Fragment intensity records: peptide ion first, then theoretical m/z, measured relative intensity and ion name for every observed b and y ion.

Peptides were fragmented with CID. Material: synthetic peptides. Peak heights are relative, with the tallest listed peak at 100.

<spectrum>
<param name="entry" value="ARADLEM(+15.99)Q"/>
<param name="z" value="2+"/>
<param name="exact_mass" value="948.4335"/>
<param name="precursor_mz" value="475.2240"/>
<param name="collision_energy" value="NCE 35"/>
<mz>147.076 228.146 294.112 299.183 402.189 414.210 423.154 439.705 527.294 536.238 651.265 656.336 722.303 803.372</mz>
<ab>26 6 57 2 43 10 19 5 33 8 3 80 8 100</ab>
<label>"y(1)" "b(2)" "y(2)" "b(3)" "b(7) 2+" "b(4)" "y(3)" "y(7) 2+" "b(5)" "y(4)" "y(5)" "b(6)" "y(6)" "b(7)"</label>
</spectrum>

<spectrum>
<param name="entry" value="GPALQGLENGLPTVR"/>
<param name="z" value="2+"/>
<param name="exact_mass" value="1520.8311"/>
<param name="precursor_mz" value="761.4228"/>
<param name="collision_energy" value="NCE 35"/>
<mz>226.119 274.187 339.203 375.235 443.243 467.261 472.288 499.785 524.283 585.372 592.325 637.367 642.393 648.867 684.386 732.912 756.436 766.409 880.452 885.479 937.474 998.563 1050.558 1055.584 1147.611 1183.643 1248.658 1296.727 1347.727 1367.764</mz>
<ab>2 1 4 3 2 7 100 1 3 9 5 6 16 7 4 8 6 1 5 26 5 9 35 45 11 17 1 2 6 1</ab>
<label>"b(3)" "y(2)" "b(4)" "y(3)" "y(8) 2+" "b(5)" "y(4)" "y(9) 2+" "b(6)" "y(5)" "y(11) 2+" "b(7)" "y(6)" "y(12) 2+" "y(13) 2+" "y(14) 2+" "y(7)" "b(8)" "b(9)" "y(8)" "b(10)" "y(9)" "b(11)" "y(10)" "b(12)" "y(11)" "b(13)" "y(12)" "b(14)" "y(13)"</label>
</spectrum>

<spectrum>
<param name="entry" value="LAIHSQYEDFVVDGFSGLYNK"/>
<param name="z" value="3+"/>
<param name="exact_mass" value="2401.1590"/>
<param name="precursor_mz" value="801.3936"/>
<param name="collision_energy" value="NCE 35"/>
<mz>261.156 325.685 341.182 407.216 414.716 424.219 435.271 443.227 471.738 500.740 522.303 529.251 537.303 550.275 594.325 599.809 602.785 650.362 652.320 673.343 681.357 701.854 730.856 759.367 787.878 813.425 828.425 861.412 876.909 885.446 904.928 933.439 940.939 942.468 984.455 989.981 1000.473 1052.984 1057.495 1071.513 1099.542 1109.526 1128.534 1145.045 1198.610 1204.563 1303.632 1402.700</mz>
<ab>12 2 3 3 2 30 3 2 4 4 9 5 12 11 55 7 36 3 100 9 48 40 7 32 21 5 18 43 4 39 56 21 4 7 3 34 62 4 10 75 50 3 25 2 2 22 15 2</ab>
<label>"y(2)" "b(6) 2+" "y(6) 2+" "b(7) 2+" "y(7) 2+" "y(3)" "b(4)" "y(8) 2+" "b(8) 2+" "y(9) 2+" "b(5)" "b(9) 2+" "y(4)" "y(10) 2+" "y(5)" "y(11) 2+" "b(10) 2+" "b(6)" "b(11) 2+" "y(12) 2+" "y(6)" "b(12) 2+" "y(13) 2+" "b(13) 2+" "b(14) 2+" "b(7)" "y(7)" "b(15) 2+" "y(15) 2+" "y(8)" "b(16) 2+" "b(17) 2+" "y(16) 2+" "b(8)" "y(17) 2+" "b(18) 2+" "y(9)" "y(18) 2+" "b(9)" "b(19) 2+" "y(10)" "y(19) 2+" "b(20) 2+" "y(20) 2+" "y(11)" "b(10)" "b(11)" "b(12)"</label>
</spectrum>

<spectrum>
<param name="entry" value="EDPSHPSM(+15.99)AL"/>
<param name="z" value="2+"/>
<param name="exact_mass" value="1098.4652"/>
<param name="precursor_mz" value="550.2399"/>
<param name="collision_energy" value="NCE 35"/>
<mz>203.139 245.077 332.140 350.174 428.205 429.162 449.174 484.693 485.719 534.259 566.221 671.318 750.305 758.350 855.403 897.341 968.378 970.430</mz>
<ab>18 18 7 8 100 4 6 51 9 46 21 10 3 3 41 9 6 1</ab>
<label>"y(2)" "b(2)" "b(6) 2+" "y(3)" "y(8) 2+" "b(4)" "b(8) 2+" "b(9) 2+" "y(9) 2+" "y(5)" "b(5)" "y(6)" "b(7)" "y(7)" "y(8)" "b(8)" "b(9)" "y(9)"</label>
</spectrum>

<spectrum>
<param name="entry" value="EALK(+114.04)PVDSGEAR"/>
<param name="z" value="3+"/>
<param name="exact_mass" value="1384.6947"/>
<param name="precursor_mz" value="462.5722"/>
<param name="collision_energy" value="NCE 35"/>
<mz>246.156 260.130 317.643 375.199 415.704 432.220 434.232 519.252 536.773 570.780 593.315 634.279</mz>
<ab>3 5 7 4 100 11 1 10 8 1 5 17</ab>
<label>"y(2)" "y(5) 2+" "y(6) 2+" "y(3)" "y(8) 2+" "y(4)" "b(7) 2+" "y(5)" "y(9) 2+" "b(10) 2+" "y(10) 2+" "y(6)"</label>
</spectrum>

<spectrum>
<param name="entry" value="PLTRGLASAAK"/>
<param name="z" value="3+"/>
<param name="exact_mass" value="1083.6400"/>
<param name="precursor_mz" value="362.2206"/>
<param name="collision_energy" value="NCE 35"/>
<mz>147.113 188.613 211.144 218.150 234.650 263.161 312.192 319.703 355.221 376.219 387.235 398.737 434.256 437.759 447.256 468.293 469.775 494.301 617.362 638.398 709.436 796.468 867.505</mz>
<ab>7 5 8 2 3 2 2 5 11 6 2 8 9 100 7 2 7 90 2 2 2 2 4</ab>
<label>"y(1)" "y(4) 2+" "b(2)" "y(2)" "b(4) 2+" "b(5) 2+" "b(3)" "b(6) 2+" "b(7) 2+" "y(4)" "y(8) 2+" "b(8) 2+" "b(9) 2+" "y(9) 2+" "y(5)" "b(4)" "b(10) 2+" "y(10) 2+" "y(7)" "b(6)" "b(7)" "b(8)" "b(9)"</label>
</spectrum>

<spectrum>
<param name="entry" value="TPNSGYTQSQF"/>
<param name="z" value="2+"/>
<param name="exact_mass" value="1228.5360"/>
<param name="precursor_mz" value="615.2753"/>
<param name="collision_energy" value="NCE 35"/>
<mz>199.108 294.145 313.151 381.177 400.183 457.204 509.235 620.267 721.315 773.346 830.368 849.374 917.400 936.406 1064.464</mz>
<ab>3 17 4 88 4 8 20 60 27 5 4 100 5 22 58</ab>
<label>"b(2)" "y(2)" "b(3)" "y(3)" "b(4)" "b(5)" "y(4)" "b(6)" "b(7)" "y(6)" "y(7)" "b(8)" "y(8)" "b(9)" "b(10)"</label>
</spectrum>

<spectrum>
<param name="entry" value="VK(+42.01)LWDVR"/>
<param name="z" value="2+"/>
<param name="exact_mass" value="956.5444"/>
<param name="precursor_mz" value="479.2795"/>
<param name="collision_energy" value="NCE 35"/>
<mz>175.119 270.181 274.187 383.265 389.214 429.745 569.345 575.294 684.372 688.378 783.440 858.483</mz>
<ab>4 52 74 27 10 14 5 37 45 100 2 3</ab>
<label>"y(1)" "b(2)" "y(2)" "b(3)" "y(3)" "y(6) 2+" "b(4)" "y(4)" "b(5)" "y(5)" "b(6)" "y(6)"</label>
</spectrum>

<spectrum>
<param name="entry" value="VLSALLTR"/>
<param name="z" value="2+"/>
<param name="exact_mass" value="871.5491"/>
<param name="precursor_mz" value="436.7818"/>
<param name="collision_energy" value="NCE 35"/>
<mz>213.160 276.167 300.192 330.706 371.229 387.248 389.251 484.313 502.335 573.372 597.397 660.404 773.488</mz>
<ab>31 9 6 3 9 1 14 10 11 7 7 100 3</ab>
<label>"b(2)" "y(2)" "b(3)" "y(6) 2+" "b(4)" "y(7) 2+" "y(3)" "b(5)" "y(4)" "y(5)" "b(6)" "y(6)" "y(7)"</label>
</spectrum>

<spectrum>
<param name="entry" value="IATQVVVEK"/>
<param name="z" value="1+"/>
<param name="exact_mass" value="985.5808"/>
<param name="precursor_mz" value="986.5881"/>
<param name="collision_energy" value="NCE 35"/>
<mz>286.176 375.224 414.235 474.292 513.303 573.361 612.372 701.419 711.440 802.467 840.483 873.504</mz>
<ab>2 24 11 83 63 34 100 12 62 55 53 9</ab>
<label>"b(3)" "y(3)" "b(4)" "y(4)" "b(5)" "y(5)" "b(6)" "y(6)" "b(7)" "y(7)" "b(8)" "y(8)"</label>
</spectrum>